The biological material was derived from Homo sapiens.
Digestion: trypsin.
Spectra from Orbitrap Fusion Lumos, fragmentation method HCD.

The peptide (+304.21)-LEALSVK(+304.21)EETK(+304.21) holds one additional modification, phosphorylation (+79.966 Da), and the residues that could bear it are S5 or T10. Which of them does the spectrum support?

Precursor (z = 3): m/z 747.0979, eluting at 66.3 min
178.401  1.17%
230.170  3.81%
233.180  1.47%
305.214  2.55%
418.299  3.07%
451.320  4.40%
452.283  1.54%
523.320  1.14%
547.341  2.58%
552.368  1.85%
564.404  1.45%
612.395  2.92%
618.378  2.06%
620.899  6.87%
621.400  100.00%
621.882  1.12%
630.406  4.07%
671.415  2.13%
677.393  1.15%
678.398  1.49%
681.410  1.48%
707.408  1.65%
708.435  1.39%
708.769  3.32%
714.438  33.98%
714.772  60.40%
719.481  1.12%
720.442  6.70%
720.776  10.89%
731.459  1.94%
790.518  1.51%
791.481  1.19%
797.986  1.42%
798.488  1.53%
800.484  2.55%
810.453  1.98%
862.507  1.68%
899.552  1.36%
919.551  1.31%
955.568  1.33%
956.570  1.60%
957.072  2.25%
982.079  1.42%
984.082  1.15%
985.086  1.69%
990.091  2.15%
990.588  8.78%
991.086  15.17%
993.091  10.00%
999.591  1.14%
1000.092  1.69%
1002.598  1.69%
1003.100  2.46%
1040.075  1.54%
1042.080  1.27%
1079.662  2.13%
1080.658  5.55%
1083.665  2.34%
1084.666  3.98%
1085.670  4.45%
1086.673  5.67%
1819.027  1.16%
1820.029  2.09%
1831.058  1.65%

The answer is S5, corresponding to (+304.21)-LEALS(+79.97)VK(+304.21)EETK(+304.21). S5 accounts for y(2) at 552.368, y(6)²⁺ at 671.415 and y(4) at 810.453, which T10 cannot do.

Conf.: confident, 99%
Assigned peaks: prec-H3PO4³⁺ 13C = 714.772, prec-H3PO4³⁺ = 714.438, y(1) = 451.320, b(1) = 418.299, b(2) = 547.341, cleaved tag = 305.214, b(5)-H3PO4 = 800.484, y(6)²⁺ = 671.415, b(3) = 618.378, y(4) = 810.453, b(4) = 731.459, y(2) = 552.368, y(10)-H3PO4²⁺ = 862.507, y(9)-H3PO4²⁺ 13C = 798.488, y(3) = 681.410, y(9)-H3PO4²⁺ = 797.986, b(6)-H3PO4 = 899.552, y(5)²⁺ = 621.882